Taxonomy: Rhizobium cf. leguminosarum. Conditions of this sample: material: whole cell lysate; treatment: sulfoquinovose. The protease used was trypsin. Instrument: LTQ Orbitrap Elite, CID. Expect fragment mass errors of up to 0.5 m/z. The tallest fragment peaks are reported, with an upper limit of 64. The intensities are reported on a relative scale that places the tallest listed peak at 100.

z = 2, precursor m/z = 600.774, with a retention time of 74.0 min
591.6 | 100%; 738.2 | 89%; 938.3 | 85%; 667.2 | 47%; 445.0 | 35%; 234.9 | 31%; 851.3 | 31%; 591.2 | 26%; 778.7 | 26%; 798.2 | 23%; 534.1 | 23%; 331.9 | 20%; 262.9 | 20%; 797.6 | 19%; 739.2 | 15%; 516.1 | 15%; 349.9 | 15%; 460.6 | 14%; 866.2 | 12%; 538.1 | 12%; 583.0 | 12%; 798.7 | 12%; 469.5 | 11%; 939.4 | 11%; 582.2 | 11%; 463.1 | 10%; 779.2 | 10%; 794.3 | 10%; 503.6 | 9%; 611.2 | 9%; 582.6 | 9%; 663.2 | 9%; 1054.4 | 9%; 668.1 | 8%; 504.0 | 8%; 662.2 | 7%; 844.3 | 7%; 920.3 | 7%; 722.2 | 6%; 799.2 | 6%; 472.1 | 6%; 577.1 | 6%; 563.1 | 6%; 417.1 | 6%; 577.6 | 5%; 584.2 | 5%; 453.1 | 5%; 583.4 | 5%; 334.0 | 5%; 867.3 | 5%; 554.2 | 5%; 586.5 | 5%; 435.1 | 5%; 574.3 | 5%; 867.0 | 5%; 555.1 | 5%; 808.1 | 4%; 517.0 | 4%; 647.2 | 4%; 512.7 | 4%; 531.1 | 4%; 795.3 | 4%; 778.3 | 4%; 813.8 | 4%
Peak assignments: y4 at 538.1, y5 at 667.2, y5++ at 334.0, y6 at 738.2, y7 at 851.3, y8 at 938.3, y8++ at 469.5, b2 at 262.9, b3 at 349.9, b4 at 463.1, b5 at 534.1, b6 at 663.2, b7 at 778.3, b9 at 1054.4, y8-H2O at 920.3, y8-H2O++ at 460.6, b3-H2O at 331.9, b4-H2O at 445.0, b5-H2O at 516.1, a2 at 234.9, a4 at 435.1, precursor-H2O++ at 591.6, b5-H2O isotope at 517.0, y5 isotope at 668.1, y6 isotope at 739.2, y8 isotope at 939.4
Putative peptide: DFSLAEDFEK
Reliability: 99%
Mods: none | Formula: C54H77N11O20 | Share of listed intensity explained: 66% | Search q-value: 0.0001 | Source protein: Transcriptional repressor NrdR (nrdR, B5ZXT9)